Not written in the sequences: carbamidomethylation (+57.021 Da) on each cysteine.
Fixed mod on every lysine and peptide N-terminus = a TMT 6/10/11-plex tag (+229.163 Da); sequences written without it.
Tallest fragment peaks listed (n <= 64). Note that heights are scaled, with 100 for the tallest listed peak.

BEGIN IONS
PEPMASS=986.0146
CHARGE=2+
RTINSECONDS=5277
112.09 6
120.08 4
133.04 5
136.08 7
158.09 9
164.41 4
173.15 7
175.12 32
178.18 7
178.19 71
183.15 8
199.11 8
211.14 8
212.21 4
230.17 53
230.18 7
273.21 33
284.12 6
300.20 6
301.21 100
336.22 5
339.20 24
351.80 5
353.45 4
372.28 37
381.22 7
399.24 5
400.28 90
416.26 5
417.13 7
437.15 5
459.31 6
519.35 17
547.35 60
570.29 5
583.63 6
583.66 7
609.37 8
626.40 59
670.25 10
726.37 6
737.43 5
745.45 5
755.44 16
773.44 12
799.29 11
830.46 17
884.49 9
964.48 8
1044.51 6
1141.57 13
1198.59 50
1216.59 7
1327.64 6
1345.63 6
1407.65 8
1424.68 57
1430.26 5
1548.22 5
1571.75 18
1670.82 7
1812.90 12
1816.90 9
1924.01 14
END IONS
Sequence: AVFPEGPCEEPLQLR
Posterior probability: 0.99
Calculated mass: 1970.0134 Da; Protein: Arf-GAP with Rho-GAP domain, ANK repeat and PH domain-containing protein 1 (ARAP1, Q96P48); Species: Homo sapiens; Measured neutral mass: 1970.015 Da; Order not fixed by the main ion series: P11-L12, Q13-L14
Identified fragments:
m/z 175.12: y1
m/z 416.26: y3
m/z 626.40: y5
m/z 755.44: y6
m/z 884.49: y7
m/z 1044.51: y8
m/z 1141.57: y9
m/z 1198.59: y10
m/z 1327.64: y11
m/z 1424.68: y12
m/z 1571.75: y13
m/z 1670.82: y14
m/z 301.21: b1
m/z 400.28: b2
m/z 547.35: b3
m/z 773.44: b5
m/z 830.46: b6
m/z 1216.59: b9
m/z 1345.63: b10
m/z 158.09: y1-NH3
m/z 399.24: y3-NH3
m/z 609.37: y5-NH3
m/z 737.43: y6-H2O
m/z 1407.65: y12-NH3
m/z 273.21: a1
m/z 372.28: a2
m/z 519.35: a3
m/z 745.45: a5
m/z 183.15: int. PL-CO
m/z 211.14: int. PL
m/z 284.12: int. PEG
m/z 339.20: int. PLQ
m/z 670.25: int. PEGPCE
m/z 112.09: imm R-NH3
m/z 120.08: imm F
m/z 133.04: imm C(cam)
m/z 230.17: cleaved tag

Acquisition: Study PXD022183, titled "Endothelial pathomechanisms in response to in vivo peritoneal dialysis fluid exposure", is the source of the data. The biological source of the sample is Homo sapiens. The digest was prepared with trypsin. The measurements used Q Exactive as the mass spectrometer and HCD for fragmentation.